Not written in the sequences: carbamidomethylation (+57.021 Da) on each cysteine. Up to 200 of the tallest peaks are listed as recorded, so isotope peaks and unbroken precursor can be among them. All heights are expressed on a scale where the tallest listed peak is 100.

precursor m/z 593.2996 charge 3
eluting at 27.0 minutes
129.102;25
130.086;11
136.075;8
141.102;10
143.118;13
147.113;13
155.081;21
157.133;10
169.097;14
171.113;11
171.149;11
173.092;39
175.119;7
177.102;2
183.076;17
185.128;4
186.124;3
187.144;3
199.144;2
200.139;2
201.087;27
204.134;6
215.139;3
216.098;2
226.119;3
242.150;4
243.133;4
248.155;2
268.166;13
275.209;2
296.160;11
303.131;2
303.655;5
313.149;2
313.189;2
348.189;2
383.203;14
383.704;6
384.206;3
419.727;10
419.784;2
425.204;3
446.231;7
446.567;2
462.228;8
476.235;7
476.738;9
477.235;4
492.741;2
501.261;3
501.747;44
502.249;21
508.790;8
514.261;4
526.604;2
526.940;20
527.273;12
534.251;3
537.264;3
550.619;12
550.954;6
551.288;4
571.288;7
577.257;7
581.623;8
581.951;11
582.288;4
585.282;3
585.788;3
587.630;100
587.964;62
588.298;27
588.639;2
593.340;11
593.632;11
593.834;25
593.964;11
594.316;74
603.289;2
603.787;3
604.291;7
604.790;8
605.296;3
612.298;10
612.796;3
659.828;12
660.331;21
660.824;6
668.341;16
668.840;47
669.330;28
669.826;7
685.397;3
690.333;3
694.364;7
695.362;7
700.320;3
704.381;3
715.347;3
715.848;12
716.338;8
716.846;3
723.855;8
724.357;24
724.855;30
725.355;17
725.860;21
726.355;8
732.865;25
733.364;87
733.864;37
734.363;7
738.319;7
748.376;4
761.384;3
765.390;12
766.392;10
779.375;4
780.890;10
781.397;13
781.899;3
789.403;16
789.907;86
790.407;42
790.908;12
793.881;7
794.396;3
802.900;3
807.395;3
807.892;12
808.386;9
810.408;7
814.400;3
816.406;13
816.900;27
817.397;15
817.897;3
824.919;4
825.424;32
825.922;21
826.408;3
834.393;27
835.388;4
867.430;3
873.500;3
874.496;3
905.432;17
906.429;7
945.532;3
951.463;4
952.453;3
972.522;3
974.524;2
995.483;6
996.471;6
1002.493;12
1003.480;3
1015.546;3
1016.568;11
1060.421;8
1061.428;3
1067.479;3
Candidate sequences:
- EAIELRDGEAGRYNGK (prob. 99%)
Precursor error: +0.8 ppm
Matched intensity: 33%
Backbone bonds with an ion: 9 of 15
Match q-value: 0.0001
Neutral mass: 1776.877 Da
Assigned peaks: y1 at 147.11, y2 at 204.13, y6 at 694.36, y7²⁺ at 383.20, y9 at 951.46, y9²⁺ at 476.24, y12²⁺ at 668.34, y13²⁺ at 732.87, y14²⁺ at 789.40, y14³⁺ at 526.60, y15²⁺ at 824.92, b2 at 201.09, y1-H2O at 129.10, y1-NH3 at 130.09, y2-H2O at 186.12, y7-NH3 at 748.38, y11-NH3²⁺ at 603.29, y12-NH3²⁺ at 659.83, y13-H2O²⁺ at 723.86, y13-NH3²⁺ at 724.36, y14-NH3²⁺ at 780.89, b2-H2O at 183.08, b3-H2O at 296.16, b4-H2O at 425.20, b6-NH3²⁺ at 348.19, b9-H2O at 995.48, b9-NH3 at 996.47, b10-NH3²⁺ at 534.25, b14-NH3²⁺ at 779.38, a2 at 173.09, prec-NH3³⁺ at 587.63, internal ELRD at 514.26, Y immonium at 136.08, y7²⁺+i at 383.70, y7²⁺+2i at 384.21, prec-NH3³⁺+i at 587.96, prec-NH3³⁺+2i at 588.30, y11-NH3²⁺+i at 603.79, y13-NH3²⁺+i at 724.86, y13-NH3²⁺+2i at 725.36, y13-NH3²⁺+3i at 725.86, y14-NH3²⁺+i at 781.40, y14-NH3²⁺+2i at 781.90

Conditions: The material is from Burkholderia sp. H5.7(2011). The sample: strain: SRS-46; genome: SAMN08567954; material: cells; treatment: uranyl nitrate; dose: 1000 µM uranium; time: 1 day; medium: 4 M medium with 0.04% yeast extract. The peptides result from digestion with trypsin. Instrument of acquisition: Q Exactive.